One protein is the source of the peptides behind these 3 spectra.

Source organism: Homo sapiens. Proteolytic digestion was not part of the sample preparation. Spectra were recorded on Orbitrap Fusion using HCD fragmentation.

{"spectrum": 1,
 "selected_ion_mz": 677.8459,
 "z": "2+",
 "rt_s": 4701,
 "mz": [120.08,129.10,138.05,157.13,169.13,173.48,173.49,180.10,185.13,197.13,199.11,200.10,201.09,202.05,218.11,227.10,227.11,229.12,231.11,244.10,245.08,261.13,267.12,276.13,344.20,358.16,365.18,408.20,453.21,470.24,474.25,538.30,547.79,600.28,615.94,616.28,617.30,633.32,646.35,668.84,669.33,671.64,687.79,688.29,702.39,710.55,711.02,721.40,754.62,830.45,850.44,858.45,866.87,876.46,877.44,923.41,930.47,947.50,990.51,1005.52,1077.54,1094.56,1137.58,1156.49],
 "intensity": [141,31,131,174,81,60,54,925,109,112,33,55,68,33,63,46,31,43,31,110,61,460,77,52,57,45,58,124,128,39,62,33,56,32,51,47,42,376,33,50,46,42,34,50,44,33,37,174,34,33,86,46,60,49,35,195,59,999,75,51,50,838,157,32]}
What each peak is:
218.11: y2
365.18: y3
721.40: y6
850.44: y7
947.50: y8
474.25: y8²⁺
1094.56: y9
547.79: y9²⁺
261.13: b2
408.20: b3
990.51: b8
1137.58: b9
633.32: b10²⁺
200.10: y2-H2O
201.09: y2-NH3
930.47: y8-NH3
1077.54: y9-NH3
197.13: b2-CH4SO
344.20: b3-CH4SO
616.28: b5-H2O
668.84: p-H2O²⁺
669.33: p-NH3²⁺
199.11: int PE-CO
227.10: int PE
276.13: int FQ
470.24: int PESR
120.08: imm. F
Proposed sequence: LM[+15.9949]FPESRIFQA
Conf.: very high

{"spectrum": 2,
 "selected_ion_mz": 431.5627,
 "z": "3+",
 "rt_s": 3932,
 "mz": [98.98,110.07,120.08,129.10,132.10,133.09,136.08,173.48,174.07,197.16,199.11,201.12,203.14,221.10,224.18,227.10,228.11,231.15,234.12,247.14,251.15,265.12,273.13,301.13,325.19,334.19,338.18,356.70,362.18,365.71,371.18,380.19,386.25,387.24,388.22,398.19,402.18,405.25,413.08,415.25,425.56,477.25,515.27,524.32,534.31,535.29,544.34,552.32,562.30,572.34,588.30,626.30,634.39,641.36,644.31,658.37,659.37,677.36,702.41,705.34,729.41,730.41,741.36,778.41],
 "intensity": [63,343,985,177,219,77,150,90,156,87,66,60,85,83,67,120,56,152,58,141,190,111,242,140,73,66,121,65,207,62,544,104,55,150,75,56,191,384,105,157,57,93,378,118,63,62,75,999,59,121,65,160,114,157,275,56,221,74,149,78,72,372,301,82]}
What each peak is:
265.12: y2
402.18: y3
515.27: y4
644.31: y5
741.36: y6
371.18: y6²⁺
405.25: b3
552.32: b4
325.19: b5²⁺
778.41: b6
588.30: b9²⁺
201.12: y2-CH4SO
338.18: y3-CH4SO
626.30: y5-H2O
677.36: y6-CH4SO
362.18: y6-H2O²⁺
224.18: b2-H2O
387.24: b3-H2O
388.22: b3-NH3
534.31: b4-H2O
535.29: b4-NH3
524.32: a4
425.56: p-H2O³⁺
199.11: int PE-CO
227.10: int PE
251.15: int LH
380.19: int ELH
398.19: int LHM[+15.9949]
477.25: int PELH
110.07: imm. H
120.08: imm. F
136.08: imm. Y
Proposed sequence: KLYFPELHM[+15.9949]V
Conf.: very high

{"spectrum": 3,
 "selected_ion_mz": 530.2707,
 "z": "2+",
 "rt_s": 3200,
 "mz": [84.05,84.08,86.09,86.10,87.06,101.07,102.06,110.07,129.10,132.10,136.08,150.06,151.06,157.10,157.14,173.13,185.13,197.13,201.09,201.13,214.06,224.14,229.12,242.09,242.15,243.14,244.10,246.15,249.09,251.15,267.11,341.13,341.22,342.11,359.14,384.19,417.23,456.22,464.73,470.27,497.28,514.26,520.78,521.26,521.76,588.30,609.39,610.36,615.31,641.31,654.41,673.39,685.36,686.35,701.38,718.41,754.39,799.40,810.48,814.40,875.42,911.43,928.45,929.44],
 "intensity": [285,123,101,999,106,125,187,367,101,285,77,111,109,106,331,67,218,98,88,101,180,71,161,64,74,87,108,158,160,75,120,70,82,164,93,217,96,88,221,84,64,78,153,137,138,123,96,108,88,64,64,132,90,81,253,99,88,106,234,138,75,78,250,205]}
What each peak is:
132.10: y1
246.15: y2
875.42: y8
185.13: b2
514.26: b5
615.31: b6
686.35: b7
814.40: b8
928.45: b9
229.12: y2-NH3
911.43: b9-NH3
157.14: a2
521.76: p-NH3²⁺
84.05: imm. E-H2O
86.10: imm. L/I
87.06: imm. N
101.07: imm. Q
102.06: imm. E
Proposed sequence: ALAEETAQNL
Conf.: very high
Probably co-isolated: TM[+15.9949]TVLLHEV/2 at m/z 529.78, with b2 249.09, y3 384.19, y4 497.28, y5 610.36, y7 810.48

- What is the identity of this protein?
  Exocyst complex component 8 (EXOC8, Q8IYI6).

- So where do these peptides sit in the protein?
  ALAEETAQNL (50-59), LMFPESRIFQA (254-264), KLYFPELHMV (633-642).

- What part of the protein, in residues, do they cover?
  31/725 residues (4%).